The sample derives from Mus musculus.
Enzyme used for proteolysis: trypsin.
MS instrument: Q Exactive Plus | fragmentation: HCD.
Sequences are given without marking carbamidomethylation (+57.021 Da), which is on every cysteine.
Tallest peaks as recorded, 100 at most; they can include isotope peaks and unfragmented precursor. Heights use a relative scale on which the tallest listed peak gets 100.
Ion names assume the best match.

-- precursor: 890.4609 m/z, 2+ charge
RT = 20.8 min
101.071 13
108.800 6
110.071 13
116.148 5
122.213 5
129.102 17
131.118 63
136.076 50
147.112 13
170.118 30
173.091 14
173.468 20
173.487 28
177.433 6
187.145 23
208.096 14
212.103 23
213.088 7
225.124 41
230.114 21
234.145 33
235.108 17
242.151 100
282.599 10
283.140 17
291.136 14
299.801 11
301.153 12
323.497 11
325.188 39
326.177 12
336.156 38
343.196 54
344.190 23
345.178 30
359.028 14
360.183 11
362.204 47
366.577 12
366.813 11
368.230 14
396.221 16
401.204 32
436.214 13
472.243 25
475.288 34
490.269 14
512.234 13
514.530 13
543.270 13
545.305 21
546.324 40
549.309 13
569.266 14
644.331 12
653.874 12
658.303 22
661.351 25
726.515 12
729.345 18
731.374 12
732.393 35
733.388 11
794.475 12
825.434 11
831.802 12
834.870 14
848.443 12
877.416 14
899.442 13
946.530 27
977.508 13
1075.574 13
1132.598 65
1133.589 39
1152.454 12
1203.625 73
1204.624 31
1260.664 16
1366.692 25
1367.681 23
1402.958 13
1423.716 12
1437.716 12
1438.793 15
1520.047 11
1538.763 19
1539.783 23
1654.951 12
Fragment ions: y1 +K (147.112), y2 +S (234.145), y3 +Q (362.204), y4 +I (475.288), y5 +A (546.324), y6 +D (661.351), y7 +A (732.393), y8 +K(hib) (946.530), y9 +E (1075.574), y10 +G (1132.598), y11 +A (1203.625), y12 +Y (1366.692), y13 +A (1437.716), y14 +T (1538.763), b2 +LQ (242.151), b3 +T (343.196), y1-H2O (129.102), y3-H2O (344.190), y3-NH3 (345.178), y6-NH3 (644.331), b2-NH3 (225.124), b3-H2O (325.188), b3-NH3 (326.177), b4-H2O (396.221), internal TA (173.091), internal QT-H2O (212.103), internal QT (230.114), internal AY (235.108), internal QTA-H2O (283.140), internal QTA (301.153), internal TAY (336.156), internal GEK(hib) (401.204), internal AGEK(hib) (472.243), Q immonium (101.071), Y immonium (136.076), y11 iso1 (1204.624)
Likeliest peptide: LQTAYAGEK(hib)ADAIQSK (probable)
Mods: hydroxyisobutyrylation on K9; Chemical formula: C77H126N20O28; Precursor error: +1.2 ppm; Intensity explained: 58%; Bond coverage: 14 of 15; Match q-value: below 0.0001; Protein's organism: Mus musculus; Observed mass: 1778.907 Da; Order not shown by the fragments: L1-Q2